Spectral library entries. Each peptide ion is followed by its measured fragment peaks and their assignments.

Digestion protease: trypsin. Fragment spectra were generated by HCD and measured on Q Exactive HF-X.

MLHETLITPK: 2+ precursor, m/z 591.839
1) {110.073, 5} (immonium H)
2) {129.104, 25} (y1-H2O+)
3) {130.088, 8} (y1-NH3+)
4) {147.115, 27} (y1+)
5) {175.121, 7}
6) {197.131, 4}
7) {199.183, 4}
8) {203.069, 3}
9) {215.142, 16}
10) {217.140, 4} (a2+)
11) {225.126, 8}
12) {226.122, 6}
13) {243.137, 12}
14) {244.133, 6}
15) {244.169, 11} (y2+)
16) {262.143, 31}
17) {286.143, 7}
18) {288.207, 40}
19) {300.947, 5}
20) {312.159, 6}
21) {313.156, 4}
22) {330.171, 3}
23) {331.165, 8}
24) {345.217, 3} (y3+)
25) {349.176, 71}
26) {382.194, 4} (b3+)
27) {409.175, 4}
28) {427.186, 5}
29) {445.197, 7}
30) {462.262, 16}
31) {469.775, 13} (y8++)
32) {555.285, 6}
33) {556.278, 4}
34) {573.295, 100}
35) {674.370, 3}
36) {754.883, 5}
37) {801.485, 4} (y7+)
38) {869.415, 3}
39) {926.937, 4}
40) {938.540, 3} (y8+)
Conf.: confident, 99%

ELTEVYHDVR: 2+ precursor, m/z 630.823
1) {101.073, 9}
2) {126.057, 6}
3) {138.057, 41}
4) {144.067, 8}
5) {168.068, 11}
6) {175.121, 8} (y1+)
7) {186.076, 7}
8) {197.131, 6}
9) {215.142, 34} (a2+)
10) {225.127, 6} (b2-H2O+)
11) {231.100, 11}
12) {243.137, 11} (b2+)
13) {244.132, 34}
14) {274.191, 49} (y2+)
15) {285.159, 23}
16) {303.207, 5}
17) {326.176, 10} (b3-H2O+)
18) {329.149, 15}
19) {336.136, 21}
20) {389.219, 7} (y3+)
21) {391.203, 5}
22) {392.661, 9}
23) {428.672, 100}
24) {437.208, 6}
25) {444.252, 5}
26) {455.219, 8} (b4-H2O+)
27) {509.758, 14} (y8++)
28) {526.281, 15} (y4+)
29) {588.342, 6}
30) {599.242, 23}
31) {613.346, 9}
32) {621.818, 13} (prec-H2O++)
33) {671.264, 35}
34) {689.345, 31} (y5+)
35) {763.356, 11}
36) {788.415, 16} (y6+)
37) {876.441, 16}
38) {917.460, 12} (y7+)
39) {975.511, 8}
40) {1018.508, 22} (y8+)
Conf.: confident, 99%

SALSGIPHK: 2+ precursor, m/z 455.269
1) {104.055, 14}
2) {115.088, 46}
3) {129.104, 39} (y1-H2O+)
4) {130.088, 14} (y1-NH3+)
5) {131.083, 28} (a2+)
6) {136.077, 16}
7) {143.083, 34}
8) {147.115, 21} (y1+)
9) {159.078, 26} (b2+)
10) {175.121, 28}
11) {187.110, 43}
12) {235.123, 11}
13) {247.078, 10}
14) {250.122, 17}
15) {257.128, 18}
16) {374.220, 36}
17) {381.229, 42} (y3+)
18) {420.729, 19}
19) {446.241, 9}
20) {447.255, 10}
21) {487.305, 28}
22) {488.309, 46}
23) {517.279, 13}
24) {551.339, 13} (y5+)
25) {566.275, 14}
26) {630.366, 10}
27) {638.370, 39} (y6+)
28) {644.324, 13}
29) {651.373, 23}
30) {652.375, 38}
31) {665.344, 19}
32) {666.391, 11}
33) {695.380, 13}
34) {743.396, 16}
35) {749.394, 15}
36) {751.458, 15} (y7+)
37) {765.418, 17}
38) {766.420, 56}
39) {780.374, 19}
40) {812.437, 100}
Conf.: confident, 99%

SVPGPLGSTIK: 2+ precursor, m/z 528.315
1) {102.057, 9}
2) {110.073, 15}
3) {120.083, 7}
4) {129.104, 15} (y1-H2O+)
5) {136.077, 11}
6) {147.115, 12} (y1+)
7) {155.083, 17}
8) {159.115, 44} (a2+)
9) {171.151, 8}
10) {173.131, 7}
11) {175.121, 41}
12) {185.167, 9}
13) {187.110, 10} (b2+)
14) {232.143, 20}
15) {246.159, 7}
16) {267.112, 6}
17) {283.144, 23}
18) {343.177, 15}
19) {347.171, 8}
20) {354.181, 22}
21) {358.225, 33} (y7++)
22) {367.275, 17}
23) {371.208, 9}
24) {409.297, 62}
25) {435.264, 100} (y9++)
26) {443.739, 8}
27) {460.257, 19}
28) {468.263, 13}
29) {469.330, 65}
30) {494.244, 11}
31) {505.303, 10} (y5+)
32) {510.286, 18}
33) {511.269, 78}
34) {616.243, 16}
35) {660.375, 10}
36) {715.311, 7}
37) {715.444, 20} (y7+)
38) {772.467, 31} (y8+)
39) {780.401, 10}
40) {869.518, 27} (y9+)
Conf.: confident, 99%

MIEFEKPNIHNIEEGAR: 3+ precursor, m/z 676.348
1) {104.054, 13} (immonium M)
2) {110.073, 15} (immonium H)
3) {129.104, 33}
4) {136.077, 17}
5) {158.094, 10} (y1-NH3+)
6) {172.117, 16}
7) {175.121, 10} (y1+)
8) {186.089, 7}
9) {217.139, 100} (a2+)
10) {240.137, 12}
11) {243.136, 6} (int IE)
12) {245.135, 29} (b2+)
13) {246.160, 21} (y2+)
14) {277.122, 6} (int EF)
15) {374.179, 12} (b3+)
16) {432.225, 6} (y4+)
17) {463.232, 7} (y8++)
18) {561.267, 11} (y5+)
19) {588.969, 7}
20) {594.971, 6} (y15+++)
21) {625.325, 24} (y11++)
22) {632.665, 8} (y16+++)
23) {645.340, 6}
24) {658.278, 12}
25) {674.356, 10} (y6+)
26) {689.374, 20} (y12++)
27) {723.341, 14}
28) {753.895, 9} (y13++)
29) {758.429, 8}
30) {766.389, 6}
31) {788.399, 20} (y7+)
32) {827.429, 19} (y14++)
33) {836.428, 8}
34) {857.937, 6}
35) {882.947, 12} (y15-H2O++)
36) {891.953, 33} (y15++)
37) {925.460, 14} (y8+)
38) {948.495, 6} (y16++)
39) {1125.553, 7}
40) {1249.643, 25} (y11+)
Conf.: confident, 99%